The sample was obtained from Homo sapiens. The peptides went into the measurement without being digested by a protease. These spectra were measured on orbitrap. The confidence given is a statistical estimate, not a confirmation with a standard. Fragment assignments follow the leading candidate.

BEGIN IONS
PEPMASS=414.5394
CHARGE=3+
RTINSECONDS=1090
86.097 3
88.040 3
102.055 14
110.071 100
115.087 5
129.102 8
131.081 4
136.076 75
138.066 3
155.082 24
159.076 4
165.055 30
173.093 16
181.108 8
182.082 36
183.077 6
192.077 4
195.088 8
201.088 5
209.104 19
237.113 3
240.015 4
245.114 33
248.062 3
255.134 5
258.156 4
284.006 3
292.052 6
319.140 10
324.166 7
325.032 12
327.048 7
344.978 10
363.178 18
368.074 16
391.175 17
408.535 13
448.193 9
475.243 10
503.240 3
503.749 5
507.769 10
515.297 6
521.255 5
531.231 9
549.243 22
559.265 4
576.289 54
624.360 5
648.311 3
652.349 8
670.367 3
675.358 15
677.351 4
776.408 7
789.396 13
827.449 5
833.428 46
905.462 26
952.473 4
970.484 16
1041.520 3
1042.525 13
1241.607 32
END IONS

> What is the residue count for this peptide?
It has 11 residues.

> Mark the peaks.
182.08 = y1 +Y; 319.14 = y2 +H; 475.24 = y3 +R; 576.29 = y4 +T; 675.36 = y5 +V; 776.41 = y6 +T; 833.43 = y7 +G; 970.48 = y8 +H; 324.17 = y8(3+); 1041.52 = y9 +A; 201.09 = b2 +EA; 559.27 = y4-17; 952.47 = y8-18; 183.08 = b2-18; 391.18 = b4-18; 448.19 = b5-18; 549.24 = b6-18; 648.31 = b7-18; 905.46 = b9-18; 1042.53 = b10-18; 102.06 = a1; 173.09 = a2; 408.54 = precursor-18(3+); 1241.61 = precursor; 131.08 = internal-GT-28; 159.08 = internal-GT; 181.11 = internal-AH-28; 195.09 = internal-HG; 209.10 = internal-AH; 258.16 = internal-TR; 110.07 = imm(H); 136.08 = imm(Y)

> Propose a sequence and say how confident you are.
EAAHGTVTRHY [almost certain]